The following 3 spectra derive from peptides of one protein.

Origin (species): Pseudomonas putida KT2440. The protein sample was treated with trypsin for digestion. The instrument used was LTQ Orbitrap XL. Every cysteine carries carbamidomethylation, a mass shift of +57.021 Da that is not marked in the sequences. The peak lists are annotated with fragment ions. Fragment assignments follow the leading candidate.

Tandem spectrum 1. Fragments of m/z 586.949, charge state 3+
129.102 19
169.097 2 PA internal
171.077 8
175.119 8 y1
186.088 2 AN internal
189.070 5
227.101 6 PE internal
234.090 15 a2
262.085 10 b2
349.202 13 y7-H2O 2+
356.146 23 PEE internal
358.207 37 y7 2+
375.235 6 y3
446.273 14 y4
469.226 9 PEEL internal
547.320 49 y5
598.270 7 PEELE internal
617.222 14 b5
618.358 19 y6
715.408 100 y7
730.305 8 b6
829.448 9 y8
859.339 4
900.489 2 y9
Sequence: CTPEELEANPATALSR (prob. 99%)

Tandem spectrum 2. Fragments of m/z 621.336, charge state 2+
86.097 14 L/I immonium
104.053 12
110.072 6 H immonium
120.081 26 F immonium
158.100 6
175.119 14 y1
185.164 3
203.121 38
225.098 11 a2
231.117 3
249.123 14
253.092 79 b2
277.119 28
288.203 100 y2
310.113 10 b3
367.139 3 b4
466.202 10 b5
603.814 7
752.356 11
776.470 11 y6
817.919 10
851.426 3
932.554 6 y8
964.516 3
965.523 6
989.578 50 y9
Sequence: DHGGVIFLDIR (prob. 99%)

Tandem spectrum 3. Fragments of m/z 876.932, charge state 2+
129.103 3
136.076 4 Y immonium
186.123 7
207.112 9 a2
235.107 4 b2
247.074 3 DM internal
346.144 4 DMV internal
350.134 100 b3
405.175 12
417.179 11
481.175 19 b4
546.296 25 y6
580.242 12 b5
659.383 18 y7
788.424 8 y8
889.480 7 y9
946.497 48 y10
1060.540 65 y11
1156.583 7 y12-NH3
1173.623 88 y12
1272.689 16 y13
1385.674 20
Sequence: AYDMVLNGTELGGGSIR (prob. 99%)

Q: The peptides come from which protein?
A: Aspartate--tRNA(Asp/Asn) ligase (aspS, Q88NJ4).

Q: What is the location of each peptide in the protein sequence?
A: DHGGVIFLDIR (30-40), CTPEELEANPATALSR (458-473), AYDMVLNGTELGGGSIR (474-490).

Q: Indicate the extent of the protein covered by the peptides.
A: Out of 591 residues, 44; that is 7%.